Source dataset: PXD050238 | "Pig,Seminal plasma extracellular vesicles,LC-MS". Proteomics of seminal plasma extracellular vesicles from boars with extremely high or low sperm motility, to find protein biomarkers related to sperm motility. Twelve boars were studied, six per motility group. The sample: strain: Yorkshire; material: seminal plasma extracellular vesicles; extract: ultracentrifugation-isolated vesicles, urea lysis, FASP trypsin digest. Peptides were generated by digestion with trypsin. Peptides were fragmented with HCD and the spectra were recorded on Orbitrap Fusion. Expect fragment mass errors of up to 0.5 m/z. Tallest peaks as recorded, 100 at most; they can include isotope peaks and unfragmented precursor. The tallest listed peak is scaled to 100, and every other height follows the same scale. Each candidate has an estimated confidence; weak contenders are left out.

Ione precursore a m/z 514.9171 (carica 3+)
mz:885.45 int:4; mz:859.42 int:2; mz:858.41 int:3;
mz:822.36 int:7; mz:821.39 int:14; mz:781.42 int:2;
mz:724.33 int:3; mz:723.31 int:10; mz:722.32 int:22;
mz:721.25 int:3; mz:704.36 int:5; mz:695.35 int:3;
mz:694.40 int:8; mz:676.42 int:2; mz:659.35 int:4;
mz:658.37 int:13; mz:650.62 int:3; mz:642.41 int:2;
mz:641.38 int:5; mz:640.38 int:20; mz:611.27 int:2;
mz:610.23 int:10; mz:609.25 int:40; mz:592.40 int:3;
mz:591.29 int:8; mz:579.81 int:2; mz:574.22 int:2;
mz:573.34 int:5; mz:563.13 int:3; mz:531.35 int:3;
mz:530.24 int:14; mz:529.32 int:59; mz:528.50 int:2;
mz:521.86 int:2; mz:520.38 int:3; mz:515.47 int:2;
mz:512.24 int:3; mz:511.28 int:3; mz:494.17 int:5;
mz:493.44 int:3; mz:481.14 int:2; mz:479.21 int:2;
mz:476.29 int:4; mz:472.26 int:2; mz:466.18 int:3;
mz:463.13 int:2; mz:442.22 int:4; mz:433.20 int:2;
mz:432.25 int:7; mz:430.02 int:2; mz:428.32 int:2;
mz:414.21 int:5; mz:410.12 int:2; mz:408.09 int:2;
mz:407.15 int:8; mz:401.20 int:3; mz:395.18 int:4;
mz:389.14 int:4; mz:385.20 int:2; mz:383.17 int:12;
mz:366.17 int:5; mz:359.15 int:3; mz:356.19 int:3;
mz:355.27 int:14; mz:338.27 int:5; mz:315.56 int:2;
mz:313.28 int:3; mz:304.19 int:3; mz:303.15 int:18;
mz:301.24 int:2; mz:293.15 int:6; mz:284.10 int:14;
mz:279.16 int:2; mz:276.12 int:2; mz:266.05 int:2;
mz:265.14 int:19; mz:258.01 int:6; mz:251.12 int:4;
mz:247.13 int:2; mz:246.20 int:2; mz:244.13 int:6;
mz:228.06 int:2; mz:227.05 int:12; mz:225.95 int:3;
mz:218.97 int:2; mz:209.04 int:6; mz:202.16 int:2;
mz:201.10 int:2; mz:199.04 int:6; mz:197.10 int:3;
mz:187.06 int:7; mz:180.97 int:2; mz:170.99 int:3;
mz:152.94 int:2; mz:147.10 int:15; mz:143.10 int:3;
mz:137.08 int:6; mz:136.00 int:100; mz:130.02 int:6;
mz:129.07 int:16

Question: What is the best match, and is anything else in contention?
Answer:
* KDYSDIYEPEGVK, almost certain

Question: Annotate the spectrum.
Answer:
129.07  y1-H2O
136.00  Y immonium
147.10  y1
227.05  b2-NH3
244.13  b2
246.20  y2
265.14  y5++
303.15  y3
389.14  b3-H2O
407.15  b3
408.09  b3 M+1
414.21  y4-H2O
432.25  y4
433.20  y4 M+1
494.17  b4
511.28  y5-H2O
529.32  y5
530.24  y5 M+1
591.29  b5-H2O
592.40  b5-H2O M+1
609.25  b5
610.23  b5 M+1
640.38  b11-H2O++ or y6-H2O
658.37  y6
659.35  y6 M+1
722.32  b6
723.31  b6 M+1
821.39  y7
822.36  y7 M+1
885.45  b7

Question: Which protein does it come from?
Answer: Solute carrier family 26 member 3 (SLC26A3, A0A4X1V0U0), residues 519 to 531; the same sequence is also encoded elsewhere (other genes: 2).